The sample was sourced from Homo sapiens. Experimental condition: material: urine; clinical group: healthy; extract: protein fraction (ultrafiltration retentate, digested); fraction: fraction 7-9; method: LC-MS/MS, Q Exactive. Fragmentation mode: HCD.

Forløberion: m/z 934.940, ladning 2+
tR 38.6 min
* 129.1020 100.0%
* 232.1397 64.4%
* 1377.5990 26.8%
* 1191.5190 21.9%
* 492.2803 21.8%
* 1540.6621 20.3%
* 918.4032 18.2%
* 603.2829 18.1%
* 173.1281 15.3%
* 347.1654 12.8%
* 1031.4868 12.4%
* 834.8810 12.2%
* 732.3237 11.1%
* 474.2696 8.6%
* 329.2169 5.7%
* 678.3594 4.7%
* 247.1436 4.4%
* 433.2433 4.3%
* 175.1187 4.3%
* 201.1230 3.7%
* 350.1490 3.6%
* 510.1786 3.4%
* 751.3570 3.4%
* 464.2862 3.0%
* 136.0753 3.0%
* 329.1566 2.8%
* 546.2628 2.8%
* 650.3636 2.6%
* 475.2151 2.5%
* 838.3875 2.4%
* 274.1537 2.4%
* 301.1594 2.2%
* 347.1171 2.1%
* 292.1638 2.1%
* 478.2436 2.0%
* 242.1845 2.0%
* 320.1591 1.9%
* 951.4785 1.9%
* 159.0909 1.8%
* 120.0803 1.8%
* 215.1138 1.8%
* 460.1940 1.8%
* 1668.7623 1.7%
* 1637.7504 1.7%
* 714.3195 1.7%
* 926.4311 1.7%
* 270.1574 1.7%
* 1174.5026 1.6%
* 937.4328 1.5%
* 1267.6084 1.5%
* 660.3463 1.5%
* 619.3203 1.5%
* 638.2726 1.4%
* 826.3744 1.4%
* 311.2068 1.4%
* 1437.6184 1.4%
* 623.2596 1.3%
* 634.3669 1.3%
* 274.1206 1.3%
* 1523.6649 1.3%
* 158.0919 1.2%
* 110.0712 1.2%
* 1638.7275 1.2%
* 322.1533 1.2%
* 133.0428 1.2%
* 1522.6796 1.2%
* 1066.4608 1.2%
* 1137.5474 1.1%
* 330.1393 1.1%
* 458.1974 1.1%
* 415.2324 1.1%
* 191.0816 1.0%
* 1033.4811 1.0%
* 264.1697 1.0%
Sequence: SIKYWC(+57.02)LWEGAQN(+0.98)GR
Reliability: 99%
Modified residues: carbamidomethylation on C6 and deamidation on N13
Chemical formula: C84H121N23O24S
Monoisotopic mass: 1867.8676 Da
Share of listed intensity explained: 71%
Backbone bonds with an ion: 12 of 14
Order not shown by the fragments: S1-I2, A11-Q12
What each peak is: immonium C(cam) 133.0428, immonium Y 136.0753, y1-NH3 158.0919, immonium W 159.0909, a2 173.1281, y1 175.1187, b2 201.1230, y2-NH3 215.1138, y2 232.1397, internal IK 242.1845, internal KY-CO 264.1697, internal C(+57.02)L 274.1206, internal KY 292.1638, b3-H2O 311.2068, internal YW-CO 322.1533, y3-H2O 329.1566, b3 329.2169, y3-NH3 330.1393, internal WC(+57.02) 347.1171, y3 347.1654, internal YW 350.1490, y4-NH3 458.1974, a4 464.2862, b4-H2O 474.2696, internal KYW 478.2436, b4 492.2803, internal YWC(+57.02) 510.1786, y5 546.2628, y6 603.2829, internal YWC(+57.02)L 623.2596, internal KYWC(+57.02) 638.2726, a5 650.3636, b5-H2O 660.3463, b5 678.3594, y7-H2O 714.3195, y7 732.3237, y13-NH3^2 826.3744, y13^2 834.8810, b6 838.3875, y8 918.4032, precursor-NH3^2 926.4311, b7 951.4785, y9 1031.4868, b8 1137.5474, y10-NH3 1174.5026, y10 1191.5190, y11 1377.5990, y12 1540.6621, b13 1637.7504, y13 1668.7623